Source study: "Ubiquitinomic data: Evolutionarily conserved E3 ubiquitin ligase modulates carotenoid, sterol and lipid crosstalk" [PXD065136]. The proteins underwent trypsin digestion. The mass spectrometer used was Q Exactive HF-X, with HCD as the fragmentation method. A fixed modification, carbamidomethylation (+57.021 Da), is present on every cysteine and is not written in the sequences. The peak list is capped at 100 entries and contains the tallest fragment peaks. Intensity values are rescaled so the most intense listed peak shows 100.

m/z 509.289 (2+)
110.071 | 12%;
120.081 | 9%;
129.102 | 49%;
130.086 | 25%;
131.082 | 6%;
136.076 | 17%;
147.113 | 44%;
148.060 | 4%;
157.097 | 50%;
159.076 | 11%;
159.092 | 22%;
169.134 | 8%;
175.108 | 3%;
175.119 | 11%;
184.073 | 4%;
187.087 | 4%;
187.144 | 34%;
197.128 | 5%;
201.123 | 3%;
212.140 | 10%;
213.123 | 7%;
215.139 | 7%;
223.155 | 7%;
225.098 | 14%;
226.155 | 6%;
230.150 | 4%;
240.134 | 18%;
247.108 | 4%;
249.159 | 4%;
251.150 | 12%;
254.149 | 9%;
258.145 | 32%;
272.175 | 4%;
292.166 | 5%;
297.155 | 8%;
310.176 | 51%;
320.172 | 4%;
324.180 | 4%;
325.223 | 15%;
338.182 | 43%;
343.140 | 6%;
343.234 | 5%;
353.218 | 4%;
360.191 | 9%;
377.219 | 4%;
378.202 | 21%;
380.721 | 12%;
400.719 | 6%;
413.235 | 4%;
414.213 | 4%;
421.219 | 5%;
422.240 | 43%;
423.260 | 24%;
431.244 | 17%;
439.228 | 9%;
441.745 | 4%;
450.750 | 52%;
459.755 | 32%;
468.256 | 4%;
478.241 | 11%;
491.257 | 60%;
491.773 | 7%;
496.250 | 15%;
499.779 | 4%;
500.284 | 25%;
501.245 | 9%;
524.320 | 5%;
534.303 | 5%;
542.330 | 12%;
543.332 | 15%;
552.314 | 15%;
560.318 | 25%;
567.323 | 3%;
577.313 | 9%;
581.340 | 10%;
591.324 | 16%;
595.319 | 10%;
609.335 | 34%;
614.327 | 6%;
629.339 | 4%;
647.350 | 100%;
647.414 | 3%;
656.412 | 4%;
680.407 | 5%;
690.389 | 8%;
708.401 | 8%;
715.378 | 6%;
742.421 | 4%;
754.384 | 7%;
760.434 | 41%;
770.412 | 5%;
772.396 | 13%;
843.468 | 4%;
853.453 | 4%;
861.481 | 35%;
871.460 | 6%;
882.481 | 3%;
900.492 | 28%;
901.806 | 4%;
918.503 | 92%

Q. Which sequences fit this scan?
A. VGTLSHIYK (very strong, 99%)

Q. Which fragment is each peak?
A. 147.113 = y1, 310.176 = y2, 423.260 = y3, 560.318 = y4, 647.350 = y5, 324.180 = y5^2, 760.434 = y6, 380.721 = y6^2, 861.481 = y7, 431.244 = y7^2, 918.503 = y8, 459.755 = y8^2, 157.097 = b2, 258.145 = b3, 595.319 = b6, 708.401 = b7, 871.460 = b8, 130.086 = y1-17, 292.166 = y2-18, 629.339 = y5-18, 742.421 = y6-18, 843.468 = y7-18, 422.240 = y7-18^2, 900.492 = y8-18, 450.750 = y8-18^2, 240.134 = b3-18, 353.218 = b4-18, 577.313 = b6-18, 690.389 = b7-18, 853.453 = b8-18, 129.102 = a2, 230.150 = a3, 567.323 = a6, 680.407 = a7, 500.284 = prec-18^2, 131.082 = internal GT-28, 159.076 = internal GT, 187.144 = internal TL-28, 197.128 = internal TL-18, 201.123 = internal LS, 215.139 = internal TL, 223.155 = internal HI-28, 225.098 = internal SH, 251.150 = internal HI, 320.172 = internal LSH-18, 338.182 = internal LSH, 414.213 = internal HIY, 439.228 = internal TLSH, 501.245 = internal SHIY, 110.071 = immonium H, 136.076 = immonium Y